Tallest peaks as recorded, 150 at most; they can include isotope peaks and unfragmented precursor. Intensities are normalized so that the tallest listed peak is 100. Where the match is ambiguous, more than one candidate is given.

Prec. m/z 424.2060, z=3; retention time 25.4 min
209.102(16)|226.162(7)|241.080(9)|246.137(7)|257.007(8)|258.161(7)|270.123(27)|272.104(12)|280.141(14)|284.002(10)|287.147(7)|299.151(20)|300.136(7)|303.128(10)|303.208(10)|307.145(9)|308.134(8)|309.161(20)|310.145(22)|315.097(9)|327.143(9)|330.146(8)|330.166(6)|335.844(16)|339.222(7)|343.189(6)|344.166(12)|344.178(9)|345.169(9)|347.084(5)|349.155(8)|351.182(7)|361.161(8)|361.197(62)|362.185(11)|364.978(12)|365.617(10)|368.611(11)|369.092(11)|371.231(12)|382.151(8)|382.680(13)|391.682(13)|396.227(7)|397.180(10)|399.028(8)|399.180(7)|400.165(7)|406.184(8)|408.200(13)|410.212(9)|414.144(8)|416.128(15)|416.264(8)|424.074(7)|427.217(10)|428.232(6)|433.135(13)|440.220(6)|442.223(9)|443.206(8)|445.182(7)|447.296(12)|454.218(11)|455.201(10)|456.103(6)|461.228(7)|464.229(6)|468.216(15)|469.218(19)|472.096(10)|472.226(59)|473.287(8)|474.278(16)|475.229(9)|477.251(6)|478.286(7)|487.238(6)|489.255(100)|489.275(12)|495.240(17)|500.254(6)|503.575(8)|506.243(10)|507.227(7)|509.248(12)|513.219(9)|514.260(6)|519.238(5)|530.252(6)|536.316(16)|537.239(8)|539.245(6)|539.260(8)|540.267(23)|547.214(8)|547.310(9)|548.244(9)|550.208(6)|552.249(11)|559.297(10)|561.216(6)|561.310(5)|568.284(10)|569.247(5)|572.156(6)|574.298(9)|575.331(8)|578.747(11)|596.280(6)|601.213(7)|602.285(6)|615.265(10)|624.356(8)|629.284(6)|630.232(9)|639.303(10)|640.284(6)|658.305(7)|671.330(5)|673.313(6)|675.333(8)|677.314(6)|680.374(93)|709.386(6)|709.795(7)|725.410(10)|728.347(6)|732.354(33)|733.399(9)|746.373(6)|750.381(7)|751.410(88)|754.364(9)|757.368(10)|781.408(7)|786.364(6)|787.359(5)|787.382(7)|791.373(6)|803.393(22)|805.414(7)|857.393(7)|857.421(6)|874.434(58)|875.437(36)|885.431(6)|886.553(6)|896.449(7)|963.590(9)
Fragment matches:
361.197: y2 +WR
489.255: y3 +Q
675.333: y4 +W
732.354: y5 +G
803.393: y6 +A
874.434: y7 +A
506.243: y8++ +H
397.180: b4
468.216: b5 +A
539.260: b6 +A
596.280: b7 +G
391.682: b8++ +W
343.189: y2-H2O
344.166: y2-NH3
472.226: y3-NH3
658.305: y4-NH3
786.364: y6-NH3
857.393: y7-NH3
382.680: b8-H2O++
440.220: a5
568.284: a7
280.141: internal AHA
443.206: internal AGWQ
875.437: y7 iso1
Hits:
  STAHAAGWQWR | 99%
Calculated monoisotopic mass: 1269.6003 Da
Precursor mass error: -3.2 ppm
Intensity explained: 29%
Source protein: Tryptophan halogenase (CCNA_00828, A0A0H3C4P5)
Position in protein: 263-273
Species: Caulobacter vibrioides
Stretches of unproven order: S1-A3, W10-R11

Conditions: The sample was taken from Caulobacter vibrioides NA1000. Conditions of this sample: strain: NA1000; material: whole cells. Cleaved with trypsin. Note that the instrument was timsTOF Pro.